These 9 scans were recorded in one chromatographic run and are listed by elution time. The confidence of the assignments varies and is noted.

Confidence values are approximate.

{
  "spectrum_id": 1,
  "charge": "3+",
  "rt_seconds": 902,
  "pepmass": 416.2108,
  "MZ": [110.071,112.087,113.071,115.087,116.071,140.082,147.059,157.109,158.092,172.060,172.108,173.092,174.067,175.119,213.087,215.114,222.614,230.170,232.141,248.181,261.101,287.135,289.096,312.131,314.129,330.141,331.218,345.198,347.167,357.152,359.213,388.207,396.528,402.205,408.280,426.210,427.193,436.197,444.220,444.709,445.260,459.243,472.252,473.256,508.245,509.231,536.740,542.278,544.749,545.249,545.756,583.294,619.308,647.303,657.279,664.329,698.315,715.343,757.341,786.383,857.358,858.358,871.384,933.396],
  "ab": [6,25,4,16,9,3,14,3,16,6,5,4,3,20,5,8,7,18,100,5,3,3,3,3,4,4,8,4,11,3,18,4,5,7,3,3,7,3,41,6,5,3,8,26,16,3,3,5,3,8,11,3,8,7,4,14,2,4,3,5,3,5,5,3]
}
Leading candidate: [+229.1629]-ENC[+71.0371]RPDGR
Match confidence: 0.90
Annotated peaks: y1 = 175.119, y2 = 232.141, y3 = 347.167, y4 = 444.220, y4++ = 222.614, y7++ = 444.709, b1 = 359.213, b2 = 473.256, b3 = 647.303, b4++ = 402.205, b6++ = 508.245, y1-H2O = 157.109, y1-NH3 = 158.092, y2-NH3 = 215.114, y3-NH3 = 330.141, y4-H2O = 426.210, y4-NH3 = 427.193, y5-NH3 = 583.294, y6-NH3 = 757.341, y7-NH3 = 871.384, y7-NH3++ = 436.197, b4-NH3 = 786.383, a1 = 331.218, a2 = 445.260, a3 = 619.308, internal-PD = 213.087, internal-NC[+71.0371]-CO = 261.101, internal-NC[+71.0371] = 289.096, imm(R-NH3) = 112.087, tag ion = 230.170

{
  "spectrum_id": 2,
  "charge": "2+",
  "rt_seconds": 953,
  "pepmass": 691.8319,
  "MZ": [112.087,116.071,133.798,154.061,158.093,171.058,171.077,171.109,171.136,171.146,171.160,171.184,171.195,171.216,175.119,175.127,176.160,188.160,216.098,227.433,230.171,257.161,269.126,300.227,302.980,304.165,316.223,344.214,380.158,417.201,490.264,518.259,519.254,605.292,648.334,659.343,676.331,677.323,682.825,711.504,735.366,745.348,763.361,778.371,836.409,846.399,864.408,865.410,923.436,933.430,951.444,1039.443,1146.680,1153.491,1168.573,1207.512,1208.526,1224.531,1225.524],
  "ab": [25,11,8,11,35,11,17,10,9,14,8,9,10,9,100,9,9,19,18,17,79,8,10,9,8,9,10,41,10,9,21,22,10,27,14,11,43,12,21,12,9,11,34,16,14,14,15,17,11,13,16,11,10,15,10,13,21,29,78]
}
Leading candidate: [+229.1629]-NC[+71.0371]SASTSQER
Match confidence: 0.90
Annotated peaks: y1 = 175.119, y2 = 304.165, y4 = 519.254, y7 = 778.371, y8 = 865.410, y9 = 1039.443, b1 = 344.214, b2 = 518.259, b3 = 605.292, b4 = 676.331, b5 = 763.361, b6 = 864.408, b7 = 951.444, b9 = 1208.526, y1-NH3 = 158.093, b5-H2O = 745.348, b6-H2O = 846.399, b7-H2O = 933.430, a1 = 316.223, a2 = 490.264, a4 = 648.334, a5 = 735.366, a6 = 836.409, precursor-H2O++ = 682.825, internal-SQ = 216.098, imm(R-NH3) = 112.087, tag ion = 230.171

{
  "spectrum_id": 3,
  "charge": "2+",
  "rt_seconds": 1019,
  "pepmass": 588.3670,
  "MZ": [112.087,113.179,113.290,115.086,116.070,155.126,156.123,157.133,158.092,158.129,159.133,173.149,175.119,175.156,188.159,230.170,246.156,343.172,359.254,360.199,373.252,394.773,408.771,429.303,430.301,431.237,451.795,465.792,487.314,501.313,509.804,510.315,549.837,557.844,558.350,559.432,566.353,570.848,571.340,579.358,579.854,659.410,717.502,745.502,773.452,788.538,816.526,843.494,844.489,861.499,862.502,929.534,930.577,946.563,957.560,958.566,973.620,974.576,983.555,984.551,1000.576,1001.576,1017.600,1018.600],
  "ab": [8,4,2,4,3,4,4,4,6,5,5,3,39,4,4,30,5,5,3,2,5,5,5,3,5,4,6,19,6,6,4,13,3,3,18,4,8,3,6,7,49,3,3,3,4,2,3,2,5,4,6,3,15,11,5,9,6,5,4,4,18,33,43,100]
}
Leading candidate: [TMT6plex]-K[TMT6plex]ASANAR
Match confidence: 0.35
Other contenders: [TMT6plex]-K[TMT6plex]GTANAR (0.25); something unlisted (0.40)
Another sequence also explains some of the peaks.
Annotated peaks for the first candidate: y1 = 175.119, y2 = 246.156, y3 = 360.199, y4 = 431.237, b3 = 745.502, b4++ = 408.771, b5 = 930.577, b5++ = 465.792, b6++ = 501.313, y1-NH3 = 158.092, y3-NH3 = 343.172, a1 = 559.432, a3 = 717.502, precursor-H2O++ = 579.358, precursor-NH3++ = 579.854, imm(R-NH3) = 112.087, tag ion = 230.170

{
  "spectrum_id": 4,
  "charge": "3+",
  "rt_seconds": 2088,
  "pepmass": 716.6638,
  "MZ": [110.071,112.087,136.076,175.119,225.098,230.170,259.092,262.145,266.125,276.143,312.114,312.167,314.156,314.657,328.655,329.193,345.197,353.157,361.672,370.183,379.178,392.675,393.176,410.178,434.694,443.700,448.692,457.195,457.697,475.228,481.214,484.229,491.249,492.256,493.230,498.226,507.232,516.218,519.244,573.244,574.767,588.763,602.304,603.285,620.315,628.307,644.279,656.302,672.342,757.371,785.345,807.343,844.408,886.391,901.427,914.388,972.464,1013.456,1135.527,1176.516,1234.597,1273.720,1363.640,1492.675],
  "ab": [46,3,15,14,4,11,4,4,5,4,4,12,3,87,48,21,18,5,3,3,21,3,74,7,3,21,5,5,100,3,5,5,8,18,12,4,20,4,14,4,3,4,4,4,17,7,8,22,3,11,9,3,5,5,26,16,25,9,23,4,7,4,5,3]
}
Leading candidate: [+229.1629]-DC[+71.0371]HEEVYAGSHQYPGR
Match confidence: 0.90
Annotated peaks: y1 = 175.119, y3 = 329.193, y4 = 492.256, y5 = 620.315, y6 = 757.371, y7 = 844.408, y8 = 901.427, y9 = 972.464, y10 = 1135.527, y11 = 1234.597, y12 = 1363.640, y13 = 1492.675, b1 = 345.197, b2 = 519.244, b3 = 656.302, b3++ = 328.655, b4 = 785.345, b4++ = 393.176, b5 = 914.388, b5++ = 457.697, b6 = 1013.456, b6++ = 507.232, b7 = 1176.516, b7++ = 588.763, y3-NH3 = 312.167, y4-NH3 = 475.228, y5-NH3 = 603.285, b5-H2O++ = 448.692, b6-H2O++ = 498.226, a2 = 491.249, a3 = 628.307, a5 = 886.391, internal-SH = 225.098, internal-EE = 259.092, internal-HQ = 266.125, internal-C[+71.0371]H = 312.114, internal-SHQ = 353.157, internal-GSHQ = 410.178, internal-SHQY = 516.218, imm(H) = 110.071, imm(R-NH3) = 112.087, imm(Y) = 136.076, tag ion = 230.170

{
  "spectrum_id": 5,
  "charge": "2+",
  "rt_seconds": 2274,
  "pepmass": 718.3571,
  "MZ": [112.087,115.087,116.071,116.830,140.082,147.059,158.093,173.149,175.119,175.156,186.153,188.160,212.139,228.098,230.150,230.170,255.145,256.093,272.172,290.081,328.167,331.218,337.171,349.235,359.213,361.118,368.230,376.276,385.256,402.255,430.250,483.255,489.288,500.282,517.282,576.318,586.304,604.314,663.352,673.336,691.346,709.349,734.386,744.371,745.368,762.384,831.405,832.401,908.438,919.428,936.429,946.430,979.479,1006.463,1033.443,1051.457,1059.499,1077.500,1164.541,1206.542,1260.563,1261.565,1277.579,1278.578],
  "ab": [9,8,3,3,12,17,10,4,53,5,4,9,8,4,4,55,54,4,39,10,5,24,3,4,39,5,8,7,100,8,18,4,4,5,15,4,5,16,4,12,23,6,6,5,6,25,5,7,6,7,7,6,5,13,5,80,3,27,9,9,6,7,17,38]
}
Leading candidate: [+229.1629]-EASSSAC[+71.0371]DLPR
Match confidence: 0.90
Annotated peaks: y1 = 175.119, y2 = 272.172, y3 = 385.256, y4 = 500.282, y6 = 745.368, y7 = 832.401, y8 = 919.428, y9 = 1006.463, y10 = 1077.500, b1 = 359.213, b2 = 430.250, b3 = 517.282, b4 = 604.314, b5 = 691.346, b6 = 762.384, b7 = 936.429, b8 = 1051.457, b9 = 1164.541, y1-NH3 = 158.093, y2-NH3 = 255.145, y3-NH3 = 368.230, y4-NH3 = 483.255, y10-H2O = 1059.499, b4-H2O = 586.304, b5-H2O = 673.336, b6-H2O = 744.371, b8-H2O = 1033.443, a1 = 331.218, a2 = 402.255, a3 = 489.288, a4 = 576.318, a5 = 663.352, a6 = 734.386, a7 = 908.438, precursor-H2O++ = 709.349, internal-C[+71.0371]D = 290.081, internal-AC[+71.0371]D = 361.118, imm(R-NH3) = 112.087, tag ion = 230.170

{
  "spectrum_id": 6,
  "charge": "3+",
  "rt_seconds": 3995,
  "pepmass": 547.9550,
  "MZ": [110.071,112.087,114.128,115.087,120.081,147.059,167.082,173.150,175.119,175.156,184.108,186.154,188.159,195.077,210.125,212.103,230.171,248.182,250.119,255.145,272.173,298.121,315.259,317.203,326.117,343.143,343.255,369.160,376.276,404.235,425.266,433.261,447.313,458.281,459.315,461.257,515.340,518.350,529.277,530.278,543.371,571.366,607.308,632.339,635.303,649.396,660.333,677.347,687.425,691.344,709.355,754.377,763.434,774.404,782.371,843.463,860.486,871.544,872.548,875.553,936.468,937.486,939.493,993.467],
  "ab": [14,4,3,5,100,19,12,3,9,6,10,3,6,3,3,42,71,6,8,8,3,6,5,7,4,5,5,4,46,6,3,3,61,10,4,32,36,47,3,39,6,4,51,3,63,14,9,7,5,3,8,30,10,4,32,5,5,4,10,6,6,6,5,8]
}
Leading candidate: [+229.1629]-SSGC[+71.0371]FPNMAAK[+229.1629]
Match confidence: 0.90
Annotated peaks: y1 = 376.276, y2 = 447.313, y3 = 518.350, y4 = 649.396, y5 = 763.434, y6 = 860.486, b1 = 317.203, b2 = 404.235, b3 = 461.257, b4 = 635.303, b5 = 782.371, b7 = 993.467, y6-NH3 = 843.463, a3 = 433.261, a4 = 607.308, a5 = 754.377, internal-PN-CO = 184.108, internal-PN = 212.103, internal-PNM = 343.143, imm(F) = 120.081, tag ion = 230.171

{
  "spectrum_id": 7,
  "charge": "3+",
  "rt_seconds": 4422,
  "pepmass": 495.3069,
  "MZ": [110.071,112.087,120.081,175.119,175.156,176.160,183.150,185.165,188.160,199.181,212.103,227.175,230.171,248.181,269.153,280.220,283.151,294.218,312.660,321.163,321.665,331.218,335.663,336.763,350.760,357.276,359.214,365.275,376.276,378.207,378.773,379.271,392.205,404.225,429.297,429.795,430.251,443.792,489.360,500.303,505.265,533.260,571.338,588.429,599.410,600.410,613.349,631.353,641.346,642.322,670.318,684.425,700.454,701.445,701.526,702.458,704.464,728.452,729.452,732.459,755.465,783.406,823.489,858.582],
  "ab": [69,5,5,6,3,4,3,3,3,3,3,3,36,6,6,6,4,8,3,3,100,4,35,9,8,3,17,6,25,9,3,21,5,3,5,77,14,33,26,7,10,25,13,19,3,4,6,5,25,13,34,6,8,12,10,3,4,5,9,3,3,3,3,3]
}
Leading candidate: [+229.1629]-EC[+71.0371]HLLVLK[+229.1629]
Match confidence: 0.90
Annotated peaks: y1 = 376.276, y2 = 489.360, y3 = 588.429, b1 = 359.214, b2 = 533.260, b3 = 670.318, b3++ = 335.663, b4 = 783.406, b4++ = 392.205, a1 = 331.218, a2 = 505.265, a3 = 642.322, imm(H) = 110.071, tag ion = 230.171

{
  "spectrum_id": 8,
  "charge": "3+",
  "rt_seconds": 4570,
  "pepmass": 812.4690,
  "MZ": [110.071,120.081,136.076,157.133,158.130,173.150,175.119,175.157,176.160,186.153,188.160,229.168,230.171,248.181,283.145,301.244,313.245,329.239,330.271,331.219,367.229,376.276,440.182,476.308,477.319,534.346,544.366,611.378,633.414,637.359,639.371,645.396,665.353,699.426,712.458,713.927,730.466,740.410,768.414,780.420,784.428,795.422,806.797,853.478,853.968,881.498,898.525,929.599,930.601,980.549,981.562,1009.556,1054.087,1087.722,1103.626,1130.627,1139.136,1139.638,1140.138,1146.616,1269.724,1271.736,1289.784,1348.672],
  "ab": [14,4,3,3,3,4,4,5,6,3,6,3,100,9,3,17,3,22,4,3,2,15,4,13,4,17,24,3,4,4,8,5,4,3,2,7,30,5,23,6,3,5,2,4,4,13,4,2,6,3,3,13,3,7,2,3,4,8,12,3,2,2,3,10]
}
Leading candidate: [TMT6plex]-VFYELQHSDK[TMT6plex]PVGTK[TMT6plex]
Match confidence: 0.99
Annotated peaks: y1 = 376.276, y2 = 477.319, y3 = 534.346, y4 = 633.414, y5 = 730.466, y6 = 1087.722, y6++ = 544.366, y8 = 1289.784, y8++ = 645.396, y9++ = 713.927, y13++ = 980.549, y14++ = 1054.087, b1 = 329.239, b2 = 476.308, b3 = 639.371, b4 = 768.414, b5 = 881.498, b6 = 1009.556, b7 = 1146.616, b9 = 1348.672, b10++ = 853.478, y5-H2O = 712.458, a1 = 301.244, a3 = 611.378, a6 = 981.562, precursor-NH3+++ = 806.797, internal-FYE = 440.182, imm(H) = 110.071, imm(F) = 120.081, imm(Y) = 136.076, tag ion = 230.171

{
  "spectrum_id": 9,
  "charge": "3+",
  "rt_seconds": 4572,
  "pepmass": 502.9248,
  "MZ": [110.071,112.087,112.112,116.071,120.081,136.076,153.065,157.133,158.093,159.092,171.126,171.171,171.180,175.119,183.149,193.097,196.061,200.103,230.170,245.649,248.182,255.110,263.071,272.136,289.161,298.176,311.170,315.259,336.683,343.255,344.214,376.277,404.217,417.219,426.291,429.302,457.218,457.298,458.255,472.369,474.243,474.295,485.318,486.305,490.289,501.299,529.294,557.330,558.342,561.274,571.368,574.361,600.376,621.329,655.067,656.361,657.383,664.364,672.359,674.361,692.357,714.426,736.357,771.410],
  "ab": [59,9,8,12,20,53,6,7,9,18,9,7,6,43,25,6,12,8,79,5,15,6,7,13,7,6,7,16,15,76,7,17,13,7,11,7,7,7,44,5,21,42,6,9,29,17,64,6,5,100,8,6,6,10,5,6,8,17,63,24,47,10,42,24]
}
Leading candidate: [TMT6plex]-LM[Oxidation]MDPLSGQNR
Match confidence: 0.60
Other contenders: [TMT6plex]-LMM[Oxidation]DPLSGQNR (0.35)
Same sequence; the site is what is uncertain.
Annotated peaks for the first candidate: y1 = 175.119, y2 = 289.161, y3 = 417.219, y4 = 474.243, y5 = 561.274, y6 = 674.361, y7 = 771.410, b1 = 343.255, b2 = 490.289, b3 = 621.329, b4 = 736.357, y1-NH3 = 158.093, y2-NH3 = 272.136, y4-NH3 = 457.218, b2-CH4SO = 426.291, b3-CH4SO = 557.330, b4-CH4SO = 672.359, a1 = 315.259, internal-PLS = 298.176, imm(R-NH3) = 112.087, tag ion = 230.170

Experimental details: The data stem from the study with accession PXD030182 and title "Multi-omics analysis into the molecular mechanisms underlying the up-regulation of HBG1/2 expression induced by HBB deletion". Sample source (organism): Homo sapiens. The study asks how homozygous knockout of HBB in the human erythroid progenitor cell line HUDEP2 leads to up-regulation of HBG1/2 (fetal globin). Wild-type and HBB-knockout cells (three biological replicates each) were compared by ATAC-seq, RNA-seq, TMT-labelled proteomics and TiO2-enriched phosphoproteomics. Digestion of the proteins employed trypsin. Mass spectrometer LTQ Orbitrap, fragmentation HCD.